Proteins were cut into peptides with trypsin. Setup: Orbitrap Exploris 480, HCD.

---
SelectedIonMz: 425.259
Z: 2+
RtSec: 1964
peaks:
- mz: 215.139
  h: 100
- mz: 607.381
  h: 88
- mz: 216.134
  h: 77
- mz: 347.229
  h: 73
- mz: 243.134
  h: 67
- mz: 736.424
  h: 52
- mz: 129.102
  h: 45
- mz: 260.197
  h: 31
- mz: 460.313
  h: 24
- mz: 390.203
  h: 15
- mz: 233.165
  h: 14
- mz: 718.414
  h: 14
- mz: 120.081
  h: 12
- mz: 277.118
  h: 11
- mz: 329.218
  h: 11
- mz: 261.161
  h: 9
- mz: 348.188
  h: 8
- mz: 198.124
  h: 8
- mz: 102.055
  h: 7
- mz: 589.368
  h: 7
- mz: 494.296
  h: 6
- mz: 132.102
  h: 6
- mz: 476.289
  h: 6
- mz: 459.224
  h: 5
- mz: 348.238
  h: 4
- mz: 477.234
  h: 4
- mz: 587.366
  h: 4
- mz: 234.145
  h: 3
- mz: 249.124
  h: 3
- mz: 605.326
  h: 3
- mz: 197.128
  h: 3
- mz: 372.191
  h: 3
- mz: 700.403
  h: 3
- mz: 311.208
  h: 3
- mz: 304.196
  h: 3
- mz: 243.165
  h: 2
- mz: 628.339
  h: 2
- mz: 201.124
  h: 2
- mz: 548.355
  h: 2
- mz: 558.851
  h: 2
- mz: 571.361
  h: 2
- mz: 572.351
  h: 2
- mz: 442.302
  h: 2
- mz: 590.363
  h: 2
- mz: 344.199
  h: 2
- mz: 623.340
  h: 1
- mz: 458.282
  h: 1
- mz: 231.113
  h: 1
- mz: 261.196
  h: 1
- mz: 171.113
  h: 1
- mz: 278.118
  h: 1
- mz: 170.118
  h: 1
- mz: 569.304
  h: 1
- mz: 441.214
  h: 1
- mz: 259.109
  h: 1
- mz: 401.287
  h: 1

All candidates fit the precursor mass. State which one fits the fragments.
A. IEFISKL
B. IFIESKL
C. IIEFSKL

IEFISKL, choice A. The matched b and y ions number 10 for A, 6 for B and 7 for C.

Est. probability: 99%
Fragment annotation: 215.139 [a2], 607.381 [y5], 216.134 [int. SK], 347.229 [y3], 243.134 [b2], 736.424 [y6], 260.197 [y2], 460.313 [y4], 390.203 [b3], 233.165 [int. FI-CO], 718.414 [b6], 120.081 [imm. F], 277.118 [int. EF], 329.218 [y3-H2O], 261.161 [int. FI], 198.124 [int. SK-H2O], 102.055 [imm. E], 589.368 [y5-H2O], 132.102 [y1], 476.289 [int. FISK], 477.234 [int. EFIS], 249.124 [int. EF-CO], 372.191 [b3-H2O], 700.403 [b6-H2O], 304.196 [y5++], 201.124 [int. IS], 442.302 [y4-H2O], 259.109 [int. EF-H2O]